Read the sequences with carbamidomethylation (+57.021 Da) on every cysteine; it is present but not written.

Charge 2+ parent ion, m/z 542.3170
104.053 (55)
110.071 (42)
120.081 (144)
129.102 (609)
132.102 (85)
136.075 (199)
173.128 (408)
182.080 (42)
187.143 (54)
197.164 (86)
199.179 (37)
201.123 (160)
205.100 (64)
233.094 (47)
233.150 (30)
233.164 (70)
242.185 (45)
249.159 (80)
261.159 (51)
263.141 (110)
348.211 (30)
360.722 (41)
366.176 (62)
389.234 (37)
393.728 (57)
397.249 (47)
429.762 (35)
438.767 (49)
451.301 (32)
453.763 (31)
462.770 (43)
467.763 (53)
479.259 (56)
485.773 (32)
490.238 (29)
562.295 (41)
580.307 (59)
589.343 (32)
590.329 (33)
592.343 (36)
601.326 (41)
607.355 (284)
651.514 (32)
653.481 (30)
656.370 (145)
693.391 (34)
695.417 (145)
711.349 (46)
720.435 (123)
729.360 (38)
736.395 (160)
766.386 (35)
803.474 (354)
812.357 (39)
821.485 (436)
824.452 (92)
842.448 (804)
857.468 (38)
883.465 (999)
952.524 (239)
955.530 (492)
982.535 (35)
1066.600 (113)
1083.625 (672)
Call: KILDHLTMI
Estimated confidence: 99%
Modifications: none
Calculated monoisotopic mass: 1082.6158 Da
Source protein: Cytoskeleton-associated protein 5 (CKAP5, Q14008)
Precursor neutral mass: 1082.619 Da
Stretches of unproven order: D4-H5
Explained peaks: 104.053 Imm-M, 110.071 Imm-H, 132.102 y1, 242.185 b2, 263.141 y2, 360.722 b6++, 366.176 LDH internal, 467.763 b8-H2O++, 479.259 ILDH internal, 589.343 b5-H2O, 590.329 b5-NH3, 607.355 b5, 711.349 y6-H2O, 720.435 b6, 729.360 y6, 803.474 b7-H2O, 821.485 b7, 842.448 y7, 952.524 b8, 955.530 y8, 1083.625 precursor

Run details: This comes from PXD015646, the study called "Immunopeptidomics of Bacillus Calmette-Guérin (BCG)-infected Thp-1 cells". The sample: organism: Homo sapiens infected with Mycobacterium bovis BCG; strain: THP-1; material: macrophage-like cells (PMA-differentiated); treatment: infection with BCG-GFP; extract: HLA class I-bound peptides (W6/32 immunoprecipitation); fraction: pooled odd HPLC fractions. Undigested sample; no protease applied. Instrument of acquisition: Orbitrap Fusion Lumos.